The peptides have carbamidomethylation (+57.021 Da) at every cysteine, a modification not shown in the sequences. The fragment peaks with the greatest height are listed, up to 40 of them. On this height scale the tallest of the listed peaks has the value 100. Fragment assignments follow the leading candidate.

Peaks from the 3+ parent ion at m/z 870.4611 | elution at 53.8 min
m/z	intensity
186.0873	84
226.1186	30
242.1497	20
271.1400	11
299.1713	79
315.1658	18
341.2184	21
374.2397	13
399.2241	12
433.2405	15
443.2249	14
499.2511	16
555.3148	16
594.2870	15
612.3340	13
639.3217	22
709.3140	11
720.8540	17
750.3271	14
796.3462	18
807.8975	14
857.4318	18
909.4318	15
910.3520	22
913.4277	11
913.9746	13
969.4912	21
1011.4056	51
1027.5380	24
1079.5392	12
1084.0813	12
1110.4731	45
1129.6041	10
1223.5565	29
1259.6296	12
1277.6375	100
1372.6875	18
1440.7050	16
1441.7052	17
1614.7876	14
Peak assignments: 1129.6041 y9, 1372.6875 y11 +N(+0.98)Q, 1614.7876 y13 +NQ, 807.8975 y13^2, 857.4318 y14^2 +V, 913.9746 y15^2 +L, 1027.5380 y17^2 +VQ, 1084.0813 y18^2 +I, 315.1658 b4, 443.2249 b5 +Q, 969.4912 y16-NH3^2, 226.1186 b3-H2O, 271.1400 int. AAQ, 341.2184 int. QIV
Suggested sequence: ATAAQIVQLVNQN(+0.98)QAHLQEYLQK
Reliability: 0.65
Could also be: ATAAQIVQLVNQNQ(+0.98)AHLQEYLQK (0.15)
From protein: Slr0151 protein (slr0151, P74450) | Neutral mass: 2608.361 Da

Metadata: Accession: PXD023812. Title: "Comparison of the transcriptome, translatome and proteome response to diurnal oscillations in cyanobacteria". Sample origin: Synechocystis sp. PCC 6803 substr. GT-I. Conditions of this sample: strain: PCC 6803 substrain GT-I; material: cells; medium: BG-11; setting: turbidostat photobioreactor, artificial day-night light regime, 7% CO2. The proteins were cleaved with trypsin. Tandem mass spectra were obtained on Q Exactive HF by means of HCD fragmentation.